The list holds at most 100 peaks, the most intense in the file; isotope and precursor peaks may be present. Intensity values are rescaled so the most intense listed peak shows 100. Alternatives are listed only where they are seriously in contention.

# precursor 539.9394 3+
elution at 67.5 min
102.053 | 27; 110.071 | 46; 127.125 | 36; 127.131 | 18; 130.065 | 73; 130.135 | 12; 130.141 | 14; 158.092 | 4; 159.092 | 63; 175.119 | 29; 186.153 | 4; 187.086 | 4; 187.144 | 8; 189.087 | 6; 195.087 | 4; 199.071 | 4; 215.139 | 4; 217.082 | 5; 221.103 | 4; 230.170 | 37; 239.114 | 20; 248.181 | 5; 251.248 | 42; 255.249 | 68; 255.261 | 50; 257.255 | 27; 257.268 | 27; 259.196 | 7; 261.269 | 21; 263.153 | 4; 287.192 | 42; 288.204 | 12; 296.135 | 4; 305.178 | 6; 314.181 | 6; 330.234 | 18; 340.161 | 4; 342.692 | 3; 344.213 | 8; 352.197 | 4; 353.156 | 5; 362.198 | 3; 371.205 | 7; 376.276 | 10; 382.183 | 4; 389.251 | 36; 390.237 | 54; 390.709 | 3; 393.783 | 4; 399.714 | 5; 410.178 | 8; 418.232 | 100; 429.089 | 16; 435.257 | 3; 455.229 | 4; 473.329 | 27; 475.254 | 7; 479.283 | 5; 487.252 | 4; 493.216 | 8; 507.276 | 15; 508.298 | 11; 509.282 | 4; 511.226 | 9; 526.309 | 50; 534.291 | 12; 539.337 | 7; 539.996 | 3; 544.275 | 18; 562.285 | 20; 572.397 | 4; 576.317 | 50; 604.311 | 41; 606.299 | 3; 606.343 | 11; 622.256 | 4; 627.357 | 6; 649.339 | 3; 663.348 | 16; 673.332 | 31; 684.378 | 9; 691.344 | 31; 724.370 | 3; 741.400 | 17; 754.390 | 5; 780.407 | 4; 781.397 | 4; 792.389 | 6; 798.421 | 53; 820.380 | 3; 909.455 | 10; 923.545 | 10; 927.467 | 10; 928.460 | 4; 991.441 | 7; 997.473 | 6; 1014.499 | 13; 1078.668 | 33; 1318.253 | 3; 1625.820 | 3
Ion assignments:
mz,ion
175.119,y1
288.204,y2
389.251,y3
526.309,y4
627.357,y5
314.181,y5²⁺
684.378,y6
342.692,y6²⁺
741.400,y7
371.205,y7²⁺
798.421,y8
399.714,y8²⁺
927.467,y9
1014.499,y10
287.192,b1
418.232,b2
604.311,b3
691.344,b4
820.380,b5
991.441,b8
158.092,y1-NH3
508.298,y4-H2O
509.282,y4-NH3
305.178,y5-H2O²⁺
724.370,y7-NH3
362.198,y7-H2O²⁺
780.407,y8-H2O
781.397,y8-NH3
390.709,y8-H2O²⁺
909.455,y9-H2O
455.229,y9-H2O²⁺
997.473,y10-NH3
673.332,b4-H2O
259.196,a1
390.237,a2
576.317,a3
663.348,a4
792.389,a5
187.144,TI-CO internal
189.087,SE-CO internal
199.071,SE-H2O internal
215.139,TI internal
217.082,SE internal
221.103,TH-H2O internal
239.114,TH internal
296.135,GTH internal
340.161,THT internal
352.197,HTI internal
353.156,GGTH internal
110.071,immonium H
159.092,immonium W
230.170,whole tag
127.125,reporter
127.131,reporter
130.135,reporter
130.141,reporter
Call: [TMT6plex]-GMWSEGGGTHTIR (99%)
Elemental formula: C66[13C]4H109N20[15N]O21S; Precursor mass error: +1.9 ppm; Cleavages seen: 12 of 12; Precursor neutral mass: 1616.796 Da

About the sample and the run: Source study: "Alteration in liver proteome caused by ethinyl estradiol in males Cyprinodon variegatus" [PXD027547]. Species: Cyprinodon variegatus. Experimental condition: run type: fraction series; material: liver; sex: male; TMT mix: 5 ethinyl estradiol 100 ng/L pools and 5 solvent control (DMSO) pools; time: 7 days exposure. Protease: trypsin. The experiment used LTQ Orbitrap Elite as its mass spectrometer.